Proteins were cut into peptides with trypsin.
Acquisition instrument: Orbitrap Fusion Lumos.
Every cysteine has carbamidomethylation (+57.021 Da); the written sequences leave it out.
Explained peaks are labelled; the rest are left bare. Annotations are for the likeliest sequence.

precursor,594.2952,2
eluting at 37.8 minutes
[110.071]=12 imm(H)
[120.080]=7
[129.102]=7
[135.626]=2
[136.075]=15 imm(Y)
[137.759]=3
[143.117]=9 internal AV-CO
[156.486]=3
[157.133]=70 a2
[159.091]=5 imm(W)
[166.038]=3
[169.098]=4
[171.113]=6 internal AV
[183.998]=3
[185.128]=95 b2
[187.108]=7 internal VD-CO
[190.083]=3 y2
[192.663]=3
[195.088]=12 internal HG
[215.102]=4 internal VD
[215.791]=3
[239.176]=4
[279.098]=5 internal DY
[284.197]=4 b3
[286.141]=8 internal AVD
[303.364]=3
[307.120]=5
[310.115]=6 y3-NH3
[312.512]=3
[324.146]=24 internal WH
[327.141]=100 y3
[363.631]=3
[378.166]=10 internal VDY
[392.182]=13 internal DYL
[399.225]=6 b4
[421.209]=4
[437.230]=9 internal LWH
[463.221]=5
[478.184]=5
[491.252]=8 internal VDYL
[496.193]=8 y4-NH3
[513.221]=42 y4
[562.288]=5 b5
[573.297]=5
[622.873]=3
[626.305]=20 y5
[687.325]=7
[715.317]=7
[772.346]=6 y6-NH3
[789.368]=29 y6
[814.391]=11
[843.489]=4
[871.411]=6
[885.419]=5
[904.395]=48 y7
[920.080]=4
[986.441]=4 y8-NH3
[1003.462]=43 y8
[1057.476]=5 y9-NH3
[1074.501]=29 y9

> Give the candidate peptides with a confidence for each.
IAVDYLWHGN (almost certain)